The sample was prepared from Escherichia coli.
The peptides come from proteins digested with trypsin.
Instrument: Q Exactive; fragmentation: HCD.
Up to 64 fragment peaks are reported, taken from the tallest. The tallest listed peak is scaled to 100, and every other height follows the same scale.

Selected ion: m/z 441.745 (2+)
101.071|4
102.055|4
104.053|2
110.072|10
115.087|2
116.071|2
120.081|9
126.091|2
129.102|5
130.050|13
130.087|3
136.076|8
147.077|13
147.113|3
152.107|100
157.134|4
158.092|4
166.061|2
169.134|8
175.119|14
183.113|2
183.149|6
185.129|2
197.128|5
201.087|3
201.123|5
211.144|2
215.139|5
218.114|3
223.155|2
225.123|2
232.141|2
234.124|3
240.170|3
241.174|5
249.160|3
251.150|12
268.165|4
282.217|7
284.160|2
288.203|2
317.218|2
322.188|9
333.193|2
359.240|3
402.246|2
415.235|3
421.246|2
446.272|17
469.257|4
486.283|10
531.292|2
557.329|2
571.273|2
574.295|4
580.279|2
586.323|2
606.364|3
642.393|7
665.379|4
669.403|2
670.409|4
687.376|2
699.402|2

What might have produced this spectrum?
LHAFK(cr)AQ 0.98

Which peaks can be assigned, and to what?
101.071 immonium Q, 110.072 immonium H, 120.081 immonium F, 130.050 y1-NH3, 147.077 y1, 201.087 y2-NH3, 218.114 y2, 223.155 a2, 251.150 b2, 322.188 b3, 333.193 b5^2+, 415.235 int AFK(cr), 469.257 b4, 665.379 b5

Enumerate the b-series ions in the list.
b2, b3, b4 and b5.

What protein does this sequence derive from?
Peptidyl-tRNA hydrolase (pth, P0A7D3), residues 188 to 194.

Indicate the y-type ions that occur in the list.
y1 and y2.